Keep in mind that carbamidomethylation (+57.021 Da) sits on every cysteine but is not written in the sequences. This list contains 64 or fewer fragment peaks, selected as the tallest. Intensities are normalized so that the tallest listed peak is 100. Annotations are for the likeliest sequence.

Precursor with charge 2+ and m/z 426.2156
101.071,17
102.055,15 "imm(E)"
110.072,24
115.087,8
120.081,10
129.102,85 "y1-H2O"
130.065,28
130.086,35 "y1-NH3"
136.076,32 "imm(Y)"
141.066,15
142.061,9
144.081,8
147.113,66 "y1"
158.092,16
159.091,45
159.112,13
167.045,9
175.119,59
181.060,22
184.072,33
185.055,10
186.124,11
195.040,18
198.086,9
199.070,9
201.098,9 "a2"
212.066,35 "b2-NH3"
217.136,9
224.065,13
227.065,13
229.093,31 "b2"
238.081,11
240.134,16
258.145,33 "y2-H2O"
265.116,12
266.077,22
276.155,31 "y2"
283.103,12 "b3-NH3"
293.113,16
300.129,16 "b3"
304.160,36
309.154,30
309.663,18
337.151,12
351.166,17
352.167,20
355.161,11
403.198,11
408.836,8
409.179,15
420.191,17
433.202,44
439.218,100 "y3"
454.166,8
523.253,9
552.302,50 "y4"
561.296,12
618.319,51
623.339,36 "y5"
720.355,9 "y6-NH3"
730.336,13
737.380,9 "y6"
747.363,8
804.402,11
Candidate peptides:
1. NNAIYEK (99%)
Elemental formula: C37H58N10O13 | Calculated monoisotopic mass: 850.4185 Da | Mass error: -2.2 ppm | Cleavages seen: 6 of 6 | Source protein: Transforming growth factor beta-1 proprotein (Tgfb1, P04202) | Protein positions: 117-123 | Organism: Mus musculus | Observed mass: 850.417 Da | Order taken from the database: none
Likely also present: QDNNWGKEER (3+, m/z 425.86): 175.119 -> y1, 304.160 -> y2, 433.202 -> y3, 561.296 -> y4, 618.319 -> y5, 804.402 -> y6

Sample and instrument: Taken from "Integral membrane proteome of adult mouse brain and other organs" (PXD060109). Sample organism: Mus musculus. Sample details: genotype: wild type; material: spleen; extract: integral membrane fraction (carbonate-extracted); time: adult. Proteins were proteolysed with trypsin.